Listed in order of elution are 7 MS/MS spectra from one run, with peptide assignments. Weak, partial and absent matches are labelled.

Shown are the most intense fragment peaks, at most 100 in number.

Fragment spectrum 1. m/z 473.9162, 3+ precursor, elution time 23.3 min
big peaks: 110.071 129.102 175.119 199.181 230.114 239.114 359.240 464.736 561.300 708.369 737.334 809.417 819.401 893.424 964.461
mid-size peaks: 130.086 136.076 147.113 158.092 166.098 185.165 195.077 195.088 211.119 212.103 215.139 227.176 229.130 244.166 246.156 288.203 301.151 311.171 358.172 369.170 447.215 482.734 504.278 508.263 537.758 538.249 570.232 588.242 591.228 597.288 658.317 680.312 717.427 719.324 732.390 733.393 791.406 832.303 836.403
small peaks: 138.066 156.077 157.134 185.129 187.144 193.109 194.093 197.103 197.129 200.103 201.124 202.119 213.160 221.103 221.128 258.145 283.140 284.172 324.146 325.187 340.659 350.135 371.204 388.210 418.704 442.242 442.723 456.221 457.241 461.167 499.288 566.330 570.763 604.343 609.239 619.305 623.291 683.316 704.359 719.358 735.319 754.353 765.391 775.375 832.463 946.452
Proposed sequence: LITQAGVGGDHAH[+15.9949]K - 50%; alternatively LITQAGVGGDH[+15.9949]AHK - 20%; alternatively something else - 30%
Positional isomers that this scan does not fully resolve.
Marked peaks under the best match: 147.113 [y1]; 371.204 [y3]; 508.263 [y4]; 623.291 [y5]; 680.312 [y6]; 340.659 [y6^2]; 737.334 [y7]; 369.170 [y7^2]; 836.403 [y8]; 418.704 [y8^2]; 893.424 [y9]; 447.215 [y9^2]; 964.461 [y10]; 482.734 [y10^2]; 597.288 [y12^2]; 227.176 [b2]; 129.102 [y1-H2O]; 130.086 [y1-NH3]; 283.140 [y2-NH3]; 719.324 [y7-H2O]; 946.452 [y10-H2O]; 537.758 [y11-H2O^2]; 538.249 [y11-NH3^2]; 566.330 [b6-H2O]; 199.181 [a2]; 301.151 [int(TQA)]; 358.172 [int(TQAG)]; 110.071 [immonium H]

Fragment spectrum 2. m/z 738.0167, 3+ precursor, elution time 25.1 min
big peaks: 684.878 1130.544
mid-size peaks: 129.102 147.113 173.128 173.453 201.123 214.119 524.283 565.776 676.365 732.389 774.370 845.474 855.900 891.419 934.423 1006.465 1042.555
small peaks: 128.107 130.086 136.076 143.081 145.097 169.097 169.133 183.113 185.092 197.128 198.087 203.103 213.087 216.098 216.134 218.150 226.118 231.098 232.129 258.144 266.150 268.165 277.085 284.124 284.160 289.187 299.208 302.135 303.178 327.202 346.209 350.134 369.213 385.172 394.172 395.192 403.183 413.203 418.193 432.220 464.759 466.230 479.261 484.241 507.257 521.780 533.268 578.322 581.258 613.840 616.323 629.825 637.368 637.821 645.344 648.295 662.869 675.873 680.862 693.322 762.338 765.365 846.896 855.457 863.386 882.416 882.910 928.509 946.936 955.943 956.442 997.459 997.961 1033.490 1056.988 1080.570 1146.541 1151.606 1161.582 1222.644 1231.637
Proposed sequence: no reliable match

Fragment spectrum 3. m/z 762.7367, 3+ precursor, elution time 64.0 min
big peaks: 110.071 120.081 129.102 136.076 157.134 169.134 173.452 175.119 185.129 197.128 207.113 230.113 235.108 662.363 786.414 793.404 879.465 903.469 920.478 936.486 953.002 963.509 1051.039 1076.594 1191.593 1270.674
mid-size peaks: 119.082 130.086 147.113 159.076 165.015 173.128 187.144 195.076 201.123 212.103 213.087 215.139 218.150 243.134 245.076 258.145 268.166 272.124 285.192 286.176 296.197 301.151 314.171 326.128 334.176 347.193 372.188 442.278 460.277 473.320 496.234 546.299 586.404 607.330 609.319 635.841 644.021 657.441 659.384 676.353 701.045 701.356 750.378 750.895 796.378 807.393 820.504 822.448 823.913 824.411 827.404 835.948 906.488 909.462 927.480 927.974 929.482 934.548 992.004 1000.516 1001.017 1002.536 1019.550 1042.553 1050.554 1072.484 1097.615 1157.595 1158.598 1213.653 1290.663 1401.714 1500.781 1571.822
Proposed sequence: ALTQNSVAVMGHIGLMPQYVR isolated at M+1 - 99%
Marked peaks: 175.119 [y1]; 662.363 [y5]; 793.404 [y6]; 906.488 [y7]; 963.509 [y8]; 1076.594 [y9]; 1213.653 [y10]; 607.330 [y10^2]; 1270.674 [y11]; 635.841 [y11^2]; 1401.714 [y12]; 701.356 [y12^2]; 1500.781 [y13]; 750.895 [y13^2]; 1571.822 [y14]; 786.414 [y14^2]; 835.948 [y15^2]; 879.465 [y16^2]; 936.486 [y17^2]; 1000.516 [y18^2]; 1051.039 [y19^2]; 185.129 [b2]; 286.176 [b3]; 927.480 [y17-H2O^2]; 927.974 [y17-NH3^2]; 992.004 [y18-NH3^2]; 268.166 [b3-H2O]; 1191.593 [b12-H2O]; 157.134 [a2]; 187.144 [int(LT-CO)]; 197.128 [int(LT-H2O)]; 212.103 [int(TQ-H2O)]; 215.139 [int(LT)]; 230.113 [int(TQ)]; 258.145 [int(SVA)]; 301.151 [int(NSV)]; 326.128 [int(MGH)]; 372.188 [int(NSVA)]; 110.071 [immonium H]; 136.076 [immonium Y]; 1001.017 [y18^2 13C]

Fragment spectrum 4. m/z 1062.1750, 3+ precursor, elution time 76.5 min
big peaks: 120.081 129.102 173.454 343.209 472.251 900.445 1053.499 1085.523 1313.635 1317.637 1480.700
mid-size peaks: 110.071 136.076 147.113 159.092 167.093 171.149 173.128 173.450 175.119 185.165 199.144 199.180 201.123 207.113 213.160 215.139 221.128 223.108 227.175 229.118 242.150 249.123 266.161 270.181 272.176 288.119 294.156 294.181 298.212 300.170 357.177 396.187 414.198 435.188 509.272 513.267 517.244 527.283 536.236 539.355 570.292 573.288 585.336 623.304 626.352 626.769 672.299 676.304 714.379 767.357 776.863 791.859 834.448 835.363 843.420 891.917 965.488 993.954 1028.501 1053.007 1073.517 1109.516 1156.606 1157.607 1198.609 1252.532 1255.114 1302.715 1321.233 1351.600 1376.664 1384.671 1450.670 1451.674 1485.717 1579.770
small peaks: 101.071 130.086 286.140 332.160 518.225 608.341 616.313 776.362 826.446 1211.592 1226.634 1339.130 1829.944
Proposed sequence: WLQDEYKC[+57.0215]EVVTFTADIGQGEELEPAR isolated at M+1 - 99%
Marked peaks: 175.119 [y1]; 343.209 [y3]; 472.251 [y4]; 585.336 [y5]; 714.379 [y6]; 843.420 [y7]; 900.445 [y8]; 1028.501 [y9]; 1085.523 [y10]; 1198.609 [y11]; 1313.635 [y12]; 1384.671 [y13]; 1485.717 [y14]; 300.170 [b2]; 672.299 [b5]; 835.363 [b6]; 1252.532 [b9]; 626.769 [b9^2]; 1351.600 [b10]; 676.304 [b10^2]; 1450.670 [b11]; 776.362 [b12^2]; 767.357 [b12-H2O^2]; 272.176 [a2]; 171.149 [int(VV-CO)]; 173.128 [int(VT-CO)]; 199.144 [int(VV)]; 201.123 [int(VT)]; 221.128 [int(TF-CO)]; 229.118 [int(EV)]; 242.150 [int(LQ)]; 249.123 [int(TF)]; 286.140 [int(DIG)]; 288.119 [int(TAD)]; 357.177 [int(LQD)]; 414.198 [int(DIGQ)]; 435.188 [int(FTAD)]; 517.244 [int(KC[+57.0215]EV)]; 536.236 [int(DEYK)]; 101.071 [immonium Q]; 120.081 [immonium F]; 136.076 [immonium Y]; 159.092 [immonium W]; 776.863 [b12^2 13C]; 1451.674 [b11 13C]

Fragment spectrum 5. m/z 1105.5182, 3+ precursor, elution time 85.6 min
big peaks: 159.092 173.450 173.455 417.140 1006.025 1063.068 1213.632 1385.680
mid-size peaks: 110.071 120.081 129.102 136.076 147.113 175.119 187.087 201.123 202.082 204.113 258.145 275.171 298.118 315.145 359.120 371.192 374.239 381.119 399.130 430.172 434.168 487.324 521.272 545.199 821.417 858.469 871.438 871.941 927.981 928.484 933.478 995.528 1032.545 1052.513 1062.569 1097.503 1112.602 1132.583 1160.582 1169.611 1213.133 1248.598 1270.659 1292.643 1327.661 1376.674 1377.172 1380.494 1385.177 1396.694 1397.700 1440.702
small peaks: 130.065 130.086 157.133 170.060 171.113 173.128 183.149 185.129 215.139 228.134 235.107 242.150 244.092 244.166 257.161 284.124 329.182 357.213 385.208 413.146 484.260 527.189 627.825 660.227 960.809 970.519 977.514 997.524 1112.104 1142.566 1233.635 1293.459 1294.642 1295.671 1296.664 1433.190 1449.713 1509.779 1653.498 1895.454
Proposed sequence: DDWQDDNSDVIGVLTMIYTHHQNELVQK isolated at M+1 - 55%; alternatively DDWQDDN[+0.9840]SDVIGVLTMIYTHHQNELVQK - 40%
A deamidated peptide is hard to tell from a heavier isotope of the unmodified one.
Marked peaks under the best match: 147.113 [y1]; 275.171 [y2]; 374.239 [y3]; 487.324 [y4]; 244.166 [y4^2]; 858.469 [y7]; 995.528 [y8]; 1132.583 [y9]; 1233.635 [y10]; 1396.694 [y11]; 1509.779 [y12]; 871.438 [y14^2]; 927.981 [y15^2]; 977.514 [y16^2]; 1006.025 [y17^2]; 1062.569 [y18^2]; 1112.104 [y19^2]; 1169.611 [y20^2]; 1213.133 [y21^2]; 1327.661 [y23^2]; 1385.177 [y24^2]; 417.140 [b3]; 545.199 [b4]; 660.227 [b5]; 129.102 [y1-H2O]; 130.086 [y1-NH3]; 257.161 [y2-H2O]; 258.145 [y2-NH3]; 357.213 [y3-NH3]; 1376.674 [y24-NH3^2]; 1440.702 [y25-NH3^2]; 399.130 [b3-H2O]; 527.189 [b4-H2O]; 171.113 [int(IG)]; 202.082 [int(NS)]; 215.139 [int(LT)]; 228.134 [int(VQ)]; 244.092 [int(QD)]; 315.145 [int(WQ)]; 359.120 [int(QDD)]; 385.208 [int(DVIG)]; 430.172 [int(DWQ)]; 110.071 [immonium H]; 136.076 [immonium Y]; 159.092 [immonium W]; 871.941 [y14^2 13C]; 928.484 [y15^2 13C]; 1063.068 [y18^2 13C]; 1112.602 [y19^2 13C]; 1213.632 [y21^2 13C]; 1377.172 [y24-NH3^2 13C]; 1385.680 [y24^2 13C]; 1397.700 [y11 13C]

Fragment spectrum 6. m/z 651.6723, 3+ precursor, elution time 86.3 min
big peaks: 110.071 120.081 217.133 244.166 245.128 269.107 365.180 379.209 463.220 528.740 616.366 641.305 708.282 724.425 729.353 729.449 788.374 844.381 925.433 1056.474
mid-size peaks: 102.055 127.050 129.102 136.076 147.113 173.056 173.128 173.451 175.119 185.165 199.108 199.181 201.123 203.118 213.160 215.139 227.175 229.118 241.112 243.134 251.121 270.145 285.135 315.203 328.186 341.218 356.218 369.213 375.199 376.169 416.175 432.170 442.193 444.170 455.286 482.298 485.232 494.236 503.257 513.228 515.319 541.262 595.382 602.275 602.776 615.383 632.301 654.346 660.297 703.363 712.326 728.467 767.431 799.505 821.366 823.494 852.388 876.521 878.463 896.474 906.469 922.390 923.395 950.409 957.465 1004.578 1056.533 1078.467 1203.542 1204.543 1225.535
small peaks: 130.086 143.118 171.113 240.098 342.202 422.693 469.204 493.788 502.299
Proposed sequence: GDPTAVLLEVLDPEQNNK isolated at M+1 - 99%
Marked peaks: 147.113 [y1]; 375.199 [y3]; 503.257 [y4]; 632.301 [y5]; 729.353 [y6]; 365.180 [y6^2]; 844.381 [y7]; 422.693 [y7^2]; 957.465 [y8]; 1056.533 [y9]; 173.056 [b2]; 442.193 [b5]; 541.262 [b6]; 654.346 [b7]; 767.431 [b8]; 896.474 [b9]; 129.102 [y1-H2O]; 130.086 [y1-NH3]; 712.326 [y6-NH3]; 878.463 [b9-H2O]; 270.145 [int(PTA)]; 328.186 [int(VLD)]; 342.202 [int(LEV)]; 356.218 [int(LLE)]; 369.213 [int(PTAV)]; 455.286 [int(VLLE)]; 469.204 [int(PEQN)]; 482.298 [int(PTAVL)]; 595.382 [int(PTAVLL)]; 102.055 [immonium E]

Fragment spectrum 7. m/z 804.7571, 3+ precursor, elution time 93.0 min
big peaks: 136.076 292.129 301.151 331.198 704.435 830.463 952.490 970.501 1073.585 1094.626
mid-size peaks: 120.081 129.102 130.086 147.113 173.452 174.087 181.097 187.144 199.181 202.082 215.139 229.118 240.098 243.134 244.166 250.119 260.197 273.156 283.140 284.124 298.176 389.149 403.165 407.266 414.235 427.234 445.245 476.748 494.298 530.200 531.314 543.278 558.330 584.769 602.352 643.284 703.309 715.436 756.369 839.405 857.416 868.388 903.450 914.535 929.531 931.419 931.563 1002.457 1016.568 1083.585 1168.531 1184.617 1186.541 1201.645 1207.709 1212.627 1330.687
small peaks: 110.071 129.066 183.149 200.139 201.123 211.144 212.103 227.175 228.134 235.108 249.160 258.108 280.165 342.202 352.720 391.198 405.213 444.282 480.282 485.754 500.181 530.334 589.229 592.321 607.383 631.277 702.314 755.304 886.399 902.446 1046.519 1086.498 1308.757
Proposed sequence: NSVIEC[+57.0215]LDATTIYQVPLSFLK isolated at M+1 - 99%
Marked peaks: 147.113 [y1]; 260.197 [y2]; 407.266 [y3]; 494.298 [y4]; 607.383 [y5]; 704.435 [y6]; 352.720 [y6^2]; 931.563 [y8]; 1094.626 [y9]; 1207.709 [y10]; 1308.757 [y11]; 202.082 [b2]; 301.151 [b3]; 414.235 [b4]; 543.278 [b5]; 703.309 [b6]; 931.419 [b8]; 1002.457 [b9]; 129.102 [y1-H2O]; 130.086 [y1-NH3]; 914.535 [y8-NH3]; 283.140 [b3-H2O]; 284.124 [b3-NH3]; 1186.541 [b11-H2O]; 174.087 [a2]; 273.156 [a3]; 183.149 [int(PL-CO)]; 187.144 [int(TI-CO)]; 200.139 [int(QV-CO)]; 201.123 [int(LS)]; 211.144 [int(PL)]; 215.139 [int(TI)]; 228.134 [int(QV)]; 229.118 [int(LD)]; 235.108 [int(SF)]; 243.134 [int(IE)]; 280.165 [int(PLS-H2O)]; 292.129 [int(YQ)]; 298.176 [int(PLS)]; 342.202 [int(VIE)]; 389.149 [int(C[+57.0215]LD)]; 391.198 [int(YQV)]; 403.165 [int(IEC[+57.0215])]; 405.213 [int(IYQ)]; 445.245 [int(PLSF)]; 558.330 [int(PLSFL)]; 120.081 [immonium F]; 136.076 [immonium Y]

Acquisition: Organisms in this study: Sulfurospirillum multivorans and Sulfurospirillum cavolei NBRC 109482. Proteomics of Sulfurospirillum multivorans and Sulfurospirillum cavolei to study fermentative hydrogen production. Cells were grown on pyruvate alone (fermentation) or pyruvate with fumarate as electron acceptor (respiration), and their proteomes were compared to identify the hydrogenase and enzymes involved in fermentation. Conditions of this sample: material: cells; extract: crude extract, short SDS gel cleanup. Cleavage enzyme: trypsin. Instrument: Orbitrap Fusion; fragmentation: HCD.